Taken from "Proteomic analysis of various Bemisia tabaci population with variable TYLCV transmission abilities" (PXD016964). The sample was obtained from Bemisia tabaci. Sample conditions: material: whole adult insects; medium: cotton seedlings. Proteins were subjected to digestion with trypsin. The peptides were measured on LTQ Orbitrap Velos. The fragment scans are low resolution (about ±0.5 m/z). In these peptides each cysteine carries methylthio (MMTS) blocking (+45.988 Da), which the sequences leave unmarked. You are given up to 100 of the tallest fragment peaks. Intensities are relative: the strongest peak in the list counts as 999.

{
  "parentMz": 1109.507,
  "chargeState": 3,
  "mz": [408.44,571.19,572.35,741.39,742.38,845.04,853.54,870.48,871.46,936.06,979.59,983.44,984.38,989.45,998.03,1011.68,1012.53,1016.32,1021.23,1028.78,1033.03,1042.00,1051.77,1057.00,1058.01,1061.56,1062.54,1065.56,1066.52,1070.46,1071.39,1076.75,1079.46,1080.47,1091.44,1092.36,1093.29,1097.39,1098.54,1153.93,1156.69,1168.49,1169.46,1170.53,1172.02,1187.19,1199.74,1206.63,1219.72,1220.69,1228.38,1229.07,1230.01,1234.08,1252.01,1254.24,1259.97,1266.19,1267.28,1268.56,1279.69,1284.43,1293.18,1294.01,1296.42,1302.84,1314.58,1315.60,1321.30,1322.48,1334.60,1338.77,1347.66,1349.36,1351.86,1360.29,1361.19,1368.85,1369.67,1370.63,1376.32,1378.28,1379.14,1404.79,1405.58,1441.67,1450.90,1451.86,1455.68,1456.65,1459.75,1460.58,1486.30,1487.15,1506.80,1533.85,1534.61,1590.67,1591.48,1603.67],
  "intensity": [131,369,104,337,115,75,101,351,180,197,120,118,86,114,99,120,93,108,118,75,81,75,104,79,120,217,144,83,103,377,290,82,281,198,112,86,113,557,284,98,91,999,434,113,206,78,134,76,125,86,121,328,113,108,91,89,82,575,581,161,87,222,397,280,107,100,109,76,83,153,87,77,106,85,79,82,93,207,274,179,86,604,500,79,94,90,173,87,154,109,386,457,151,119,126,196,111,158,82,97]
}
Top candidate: GGVTPIKDQGACGSCWAFSTVANIEGLYFN[Deamidated]K (40%); GGVTPIKDQGACGSCWAFSTVAN[Deamidated]IEGLYFNK (35%); GGVTPIKDQGACGSCWAFSTVANIEGLYFNK as its M+1 isotope (15%)
Taxon: Bemisia tabaci | Neutral mass: 3325.499 Da
Ion assignments under the best match:
  1268.56 y11+
  1369.67 y12+
  1603.67 y14+
  1506.80 y27++
  936.06 b18++
  979.59 b19++
  1079.46 b21++
  1172.02 b23++
  1293.18 b25++
  1378.28 b27++
  1459.75 b28++
  1590.67 b30++
  1351.86 y12-H2O+
  1070.46 b21-H2O++
  1370.63 y12+ iso1